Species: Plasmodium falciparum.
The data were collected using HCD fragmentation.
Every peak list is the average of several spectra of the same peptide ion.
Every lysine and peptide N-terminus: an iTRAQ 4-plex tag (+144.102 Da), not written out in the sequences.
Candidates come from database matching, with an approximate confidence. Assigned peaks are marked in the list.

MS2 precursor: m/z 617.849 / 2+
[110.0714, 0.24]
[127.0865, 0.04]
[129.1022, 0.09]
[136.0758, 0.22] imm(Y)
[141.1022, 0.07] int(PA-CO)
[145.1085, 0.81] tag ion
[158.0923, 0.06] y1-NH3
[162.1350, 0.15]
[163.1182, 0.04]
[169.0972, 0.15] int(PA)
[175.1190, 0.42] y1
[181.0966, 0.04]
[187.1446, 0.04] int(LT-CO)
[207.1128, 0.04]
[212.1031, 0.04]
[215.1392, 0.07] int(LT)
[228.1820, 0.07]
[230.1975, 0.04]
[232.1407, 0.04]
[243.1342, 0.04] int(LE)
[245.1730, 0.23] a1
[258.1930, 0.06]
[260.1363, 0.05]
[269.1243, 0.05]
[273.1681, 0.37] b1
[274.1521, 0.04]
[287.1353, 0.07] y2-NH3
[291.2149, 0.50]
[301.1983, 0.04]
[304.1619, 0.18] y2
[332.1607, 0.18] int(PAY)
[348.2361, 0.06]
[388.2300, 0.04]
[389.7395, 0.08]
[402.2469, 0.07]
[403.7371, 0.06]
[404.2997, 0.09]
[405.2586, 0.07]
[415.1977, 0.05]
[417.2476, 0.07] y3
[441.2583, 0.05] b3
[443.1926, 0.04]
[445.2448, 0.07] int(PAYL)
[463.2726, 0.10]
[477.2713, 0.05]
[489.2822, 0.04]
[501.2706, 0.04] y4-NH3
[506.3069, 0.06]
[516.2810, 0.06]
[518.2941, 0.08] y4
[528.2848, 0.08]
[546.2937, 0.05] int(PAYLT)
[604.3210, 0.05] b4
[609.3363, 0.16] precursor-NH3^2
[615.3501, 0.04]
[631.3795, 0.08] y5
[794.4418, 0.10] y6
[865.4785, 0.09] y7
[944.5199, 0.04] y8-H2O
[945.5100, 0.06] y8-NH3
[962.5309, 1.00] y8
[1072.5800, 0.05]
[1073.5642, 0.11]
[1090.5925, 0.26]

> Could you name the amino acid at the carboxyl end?
That is arginine (R).

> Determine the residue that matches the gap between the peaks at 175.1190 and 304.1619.
It works out to 129.0429, which fits glutamate (E) (residue mass 129.0426).

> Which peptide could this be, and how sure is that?
- QPAYLTLER	almost certain

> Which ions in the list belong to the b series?
b1, b3 and b4.

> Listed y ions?
y1, y2, y3, y4, y5, y6, y7 and y8.

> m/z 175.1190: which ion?
The signal at m/z 175.1190 corresponds to y1, namely the last residue (R), charge 1+.